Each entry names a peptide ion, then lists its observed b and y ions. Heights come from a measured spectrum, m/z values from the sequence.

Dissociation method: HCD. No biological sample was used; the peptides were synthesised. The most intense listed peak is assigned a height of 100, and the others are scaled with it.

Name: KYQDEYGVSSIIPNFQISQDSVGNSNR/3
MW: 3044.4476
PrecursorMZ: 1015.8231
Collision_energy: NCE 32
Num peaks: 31
175.119 14 y1
289.162 6 y2
376.194 26 y3
420.224 5 b3
442.693 6 b7^2+
490.237 6 y4
492.227 12 b8^2+
535.251 8 b4
535.743 3 b9^2+
547.258 44 y5
646.327 10 y6
664.294 8 b5
733.359 51 y7
827.357 13 b6
831.895 32 y15^2+
848.386 28 y8
884.378 25 b7
888.437 6 y16^2+
935.455 3 b16^2+
976.444 18 y9
983.447 23 b8
1063.476 100 y10
1070.479 10 b9
1157.511 22 b10
1176.560 47 y11
1270.595 32 b11
1304.619 19 y12
1383.679 50 b12
1451.687 9 y13
1565.730 6 y14
1662.783 58 y15

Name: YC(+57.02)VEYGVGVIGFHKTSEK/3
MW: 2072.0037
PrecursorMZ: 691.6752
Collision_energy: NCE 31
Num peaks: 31
147.113 19 y1
182.097 5 y3^2+
276.155 3 y2
324.101 100 b2
363.187 11 y3
365.198 3 y6^2+
423.170 15 b3
464.235 18 y4
467.243 4 y8^2+
523.785 16 y9^2+
552.212 9 b4
573.319 3 y10^2+
592.330 15 y5
601.830 27 y11^2+
651.364 12 y12^2+
679.875 41 y13^2+
729.389 19 y6
761.407 54 y14^2+
772.297 3 b6
805.395 3 b14^2+
825.928 46 y15^2+
875.462 59 y16^2+
876.457 34 y7
933.479 53 y8
955.477 12 y17^2+
1046.563 43 y9
1145.631 7 y10
1202.653 39 y11
1301.721 4 y12
1358.743 11 y13
1521.806 4 y14

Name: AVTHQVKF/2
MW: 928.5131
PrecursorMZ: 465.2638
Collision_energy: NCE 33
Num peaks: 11
166.086 85 y1
171.113 67 b2
294.181 44 y2
329.687 42 y5^2+
380.211 48 y6^2+
409.219 31 b4
521.308 20 y4
537.278 100 b5
636.346 53 b6
658.367 53 y5
759.415 78 y6

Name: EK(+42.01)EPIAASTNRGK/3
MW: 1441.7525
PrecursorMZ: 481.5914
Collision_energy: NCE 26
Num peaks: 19
288.167 2 y5^2+
300.155 6 b2
331.683 7 y6^2+
367.201 10 y7^2+
402.720 19 y8^2+
429.198 4 b3
459.262 6 y9^2+
474.278 3 y4
507.788 100 y10^2+
526.251 1 b4
572.309 49 y11^2+
575.326 8 y5
639.335 3 b5
657.362 2 y12^2+
662.358 18 y6
710.372 4 b6
733.395 12 y7
804.432 16 y8
917.516 1 y9